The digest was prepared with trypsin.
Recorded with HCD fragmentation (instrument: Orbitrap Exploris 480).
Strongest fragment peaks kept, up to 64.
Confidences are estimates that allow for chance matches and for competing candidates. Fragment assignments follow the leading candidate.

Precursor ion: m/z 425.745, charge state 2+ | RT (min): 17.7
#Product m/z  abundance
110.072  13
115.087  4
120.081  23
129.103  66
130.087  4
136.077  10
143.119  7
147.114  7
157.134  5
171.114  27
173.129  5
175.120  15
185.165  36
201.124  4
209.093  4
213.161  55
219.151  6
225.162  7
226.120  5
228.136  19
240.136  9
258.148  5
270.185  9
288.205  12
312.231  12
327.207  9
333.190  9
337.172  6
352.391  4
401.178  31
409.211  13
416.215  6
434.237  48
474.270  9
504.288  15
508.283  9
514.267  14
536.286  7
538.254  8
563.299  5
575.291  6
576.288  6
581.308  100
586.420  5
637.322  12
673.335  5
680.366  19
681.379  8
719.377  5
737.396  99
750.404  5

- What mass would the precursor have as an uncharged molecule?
  Taking the proton mass 1.00728 off the m/z and then multiplying by 2 gives 849.475 Da.

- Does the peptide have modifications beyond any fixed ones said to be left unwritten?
  No, nothing to report.

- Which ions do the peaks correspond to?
  175.120: y1 +R, 333.190: y3 +SA, 434.237: y4 +T, 581.308: y5 +F, 737.396: y7 +GV, 171.114: b2 +IG, 270.185: b3 +V, 563.299: y5-H2O, 143.119: a2, 120.081: Imm-F

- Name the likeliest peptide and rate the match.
  IGVFTSAR (99%)

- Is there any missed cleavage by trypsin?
  There are none.

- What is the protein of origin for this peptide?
  Bacterial extracellular solute-binding protein (DEACI_1310, A0A8S0XVX2), residues 401 to 408.